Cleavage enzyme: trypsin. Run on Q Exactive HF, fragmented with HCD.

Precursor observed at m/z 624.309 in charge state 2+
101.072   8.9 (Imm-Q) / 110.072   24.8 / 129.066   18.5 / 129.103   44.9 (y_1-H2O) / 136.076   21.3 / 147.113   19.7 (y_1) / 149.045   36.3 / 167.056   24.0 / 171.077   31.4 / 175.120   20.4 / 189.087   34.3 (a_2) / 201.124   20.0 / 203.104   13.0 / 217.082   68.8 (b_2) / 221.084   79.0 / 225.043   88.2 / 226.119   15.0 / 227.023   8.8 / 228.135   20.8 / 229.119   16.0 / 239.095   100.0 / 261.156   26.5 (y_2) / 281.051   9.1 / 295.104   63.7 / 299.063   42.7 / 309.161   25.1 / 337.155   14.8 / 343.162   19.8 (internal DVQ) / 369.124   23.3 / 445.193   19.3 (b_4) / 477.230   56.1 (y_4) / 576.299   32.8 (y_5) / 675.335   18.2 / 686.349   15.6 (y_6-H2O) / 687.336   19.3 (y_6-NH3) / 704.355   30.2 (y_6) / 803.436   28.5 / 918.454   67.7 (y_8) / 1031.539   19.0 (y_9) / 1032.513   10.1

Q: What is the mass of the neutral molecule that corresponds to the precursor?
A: 1246.603 Da, which is the difference m/z − 1.00728 multiplied by 2.

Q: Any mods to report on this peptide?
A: No reportable modification.

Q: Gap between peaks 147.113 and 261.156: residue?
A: A residue mass of 114.043, that of asparagine (N), matches the observed gap of 114.043.

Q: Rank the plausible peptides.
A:
  TDIDVQVSENK [99%]